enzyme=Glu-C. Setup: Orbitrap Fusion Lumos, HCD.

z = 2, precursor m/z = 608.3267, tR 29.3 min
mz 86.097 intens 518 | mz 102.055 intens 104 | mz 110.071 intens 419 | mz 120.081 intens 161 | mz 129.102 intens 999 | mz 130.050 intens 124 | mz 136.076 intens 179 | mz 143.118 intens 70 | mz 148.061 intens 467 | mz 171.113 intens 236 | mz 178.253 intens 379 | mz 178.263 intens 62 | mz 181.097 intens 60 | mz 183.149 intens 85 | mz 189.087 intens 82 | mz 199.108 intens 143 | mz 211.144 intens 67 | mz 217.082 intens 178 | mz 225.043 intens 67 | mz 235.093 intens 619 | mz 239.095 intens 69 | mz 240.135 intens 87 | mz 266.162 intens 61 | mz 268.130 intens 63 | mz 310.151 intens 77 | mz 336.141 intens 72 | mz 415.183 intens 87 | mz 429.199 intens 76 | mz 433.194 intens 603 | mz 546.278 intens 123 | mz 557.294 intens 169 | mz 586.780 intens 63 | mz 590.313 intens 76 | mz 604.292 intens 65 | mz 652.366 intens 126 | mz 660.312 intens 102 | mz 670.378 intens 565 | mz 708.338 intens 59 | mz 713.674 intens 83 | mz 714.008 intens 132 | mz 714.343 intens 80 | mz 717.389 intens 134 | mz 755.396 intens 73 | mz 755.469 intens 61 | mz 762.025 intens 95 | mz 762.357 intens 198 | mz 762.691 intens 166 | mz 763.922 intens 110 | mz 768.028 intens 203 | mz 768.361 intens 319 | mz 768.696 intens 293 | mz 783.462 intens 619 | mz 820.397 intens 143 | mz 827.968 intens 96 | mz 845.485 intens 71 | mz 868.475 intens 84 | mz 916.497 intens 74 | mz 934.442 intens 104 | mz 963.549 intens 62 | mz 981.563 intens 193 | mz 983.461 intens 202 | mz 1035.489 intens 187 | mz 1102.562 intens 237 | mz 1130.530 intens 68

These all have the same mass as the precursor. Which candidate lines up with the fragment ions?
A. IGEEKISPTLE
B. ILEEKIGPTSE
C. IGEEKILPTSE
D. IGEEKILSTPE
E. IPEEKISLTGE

C, peptide IGEEKILPTSE. Series b and y, matched ions: 8 for A, 7 for B, 13 for C, 10 for D and 3 for E.

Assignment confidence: 99%
Fragment assignments:
L/I immonium: 86.097
E immonium: 102.055
y1-H2O: 130.050
a2: 143.118
y1: 148.061
b2: 171.113
PT-H2O internal: 181.097
LP-CO internal: 183.149
TS internal: 189.087
PT internal: 199.108
LP internal: 211.144
y2-H2O: 217.082
y2: 235.093
y3: 336.141
y4-H2O: 415.183
b4: 429.199
y4: 433.194
y5: 546.278
b5: 557.294
b6-H2O: 652.366
b6: 670.378
a7: 755.469
b7: 783.462
y8: 916.497
b9-H2O: 963.549
b9: 981.563
y10: 1102.562